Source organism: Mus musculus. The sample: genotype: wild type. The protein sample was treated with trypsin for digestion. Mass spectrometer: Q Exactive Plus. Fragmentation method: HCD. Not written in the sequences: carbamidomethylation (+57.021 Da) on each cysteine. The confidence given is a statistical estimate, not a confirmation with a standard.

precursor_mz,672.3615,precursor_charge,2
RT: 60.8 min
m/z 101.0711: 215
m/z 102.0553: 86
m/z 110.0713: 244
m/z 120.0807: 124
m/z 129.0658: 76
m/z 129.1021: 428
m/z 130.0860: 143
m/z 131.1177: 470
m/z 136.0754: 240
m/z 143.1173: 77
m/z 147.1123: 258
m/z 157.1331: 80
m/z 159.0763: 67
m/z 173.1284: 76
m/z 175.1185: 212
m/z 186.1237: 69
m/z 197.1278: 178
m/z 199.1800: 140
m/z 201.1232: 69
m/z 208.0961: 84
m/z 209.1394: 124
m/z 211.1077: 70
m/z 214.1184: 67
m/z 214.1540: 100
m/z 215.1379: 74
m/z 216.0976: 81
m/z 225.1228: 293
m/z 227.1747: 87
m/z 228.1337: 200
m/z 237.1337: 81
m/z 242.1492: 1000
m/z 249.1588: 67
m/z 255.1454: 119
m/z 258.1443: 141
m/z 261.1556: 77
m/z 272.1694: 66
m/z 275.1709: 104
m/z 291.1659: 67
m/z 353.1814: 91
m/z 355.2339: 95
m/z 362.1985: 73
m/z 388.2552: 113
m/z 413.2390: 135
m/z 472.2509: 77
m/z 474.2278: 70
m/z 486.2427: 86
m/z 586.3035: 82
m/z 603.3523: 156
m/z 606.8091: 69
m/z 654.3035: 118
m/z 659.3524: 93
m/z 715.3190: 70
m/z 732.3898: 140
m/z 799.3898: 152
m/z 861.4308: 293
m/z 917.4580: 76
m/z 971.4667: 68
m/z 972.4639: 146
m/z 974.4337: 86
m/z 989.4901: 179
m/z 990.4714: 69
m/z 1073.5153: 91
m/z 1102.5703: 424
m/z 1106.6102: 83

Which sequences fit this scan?
LQLQEESQLQK 99%

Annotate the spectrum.
ion	m/z
y1+	147.1123
y2+	275.1709
y3+	388.2552
y5+	603.3523
y6+	732.3898
y7+	861.4308
y8+	989.4901
y9+	1102.5703
b2+	242.1492
b3+	355.2339
y1-H2O+	129.1021
y1-NH3+	130.0860
y2-NH3+	258.1443
y8-NH3+	972.4639
y8-H2O++	486.2427
y10-H2O++	606.8091
b2-NH3+	225.1228
a2+	214.1540
internal SQ	216.0976
immonium Q	101.0711
immonium E	102.0553

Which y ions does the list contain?
y1, y2, y3, y5, y6, y7, y8 and y9.